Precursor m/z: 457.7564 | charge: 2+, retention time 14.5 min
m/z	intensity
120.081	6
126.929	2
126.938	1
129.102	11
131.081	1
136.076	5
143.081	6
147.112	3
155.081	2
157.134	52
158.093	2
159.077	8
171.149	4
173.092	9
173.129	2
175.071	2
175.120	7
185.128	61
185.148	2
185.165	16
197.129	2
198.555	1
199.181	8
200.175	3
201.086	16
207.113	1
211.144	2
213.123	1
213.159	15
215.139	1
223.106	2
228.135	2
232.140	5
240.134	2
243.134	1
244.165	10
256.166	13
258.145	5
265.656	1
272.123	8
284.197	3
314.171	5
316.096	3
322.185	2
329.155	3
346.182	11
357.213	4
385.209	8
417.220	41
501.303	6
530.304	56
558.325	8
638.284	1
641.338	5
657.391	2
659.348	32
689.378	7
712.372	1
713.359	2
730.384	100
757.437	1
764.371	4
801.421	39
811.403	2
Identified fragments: 730.384 = y(7); 185.128 = b(2); 530.304 = y(5); 157.134 = a(2); 417.220 = y(4); 801.421 = y(8); 659.348 = y(6); 201.086 = AE internal; 256.166 = b(3); 346.182 = y(3); 173.092 = AE-28 internal; 385.209 = b(4); 272.123 = AAE internal; 175.120 = y(1); 143.081 = AA internal; 314.171 = AEI internal; 641.338 = y(6)-18; 232.140 = y(2); 357.213 = a(4); 329.155 = y(3)-17; 158.093 = y(1)-17; 713.359 = y(7)-17; 243.134 = EI internal; 712.372 = y(7)-18; 215.139 = EI-28 internal; 265.656 = y(5)^2
Top candidate: LAAEIANGR - low; or LAAELANGR - low
Leucine and isoleucine cannot be told apart here.

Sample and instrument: Proteins were cut into peptides with trypsin. Acquired with HCD fragmentation.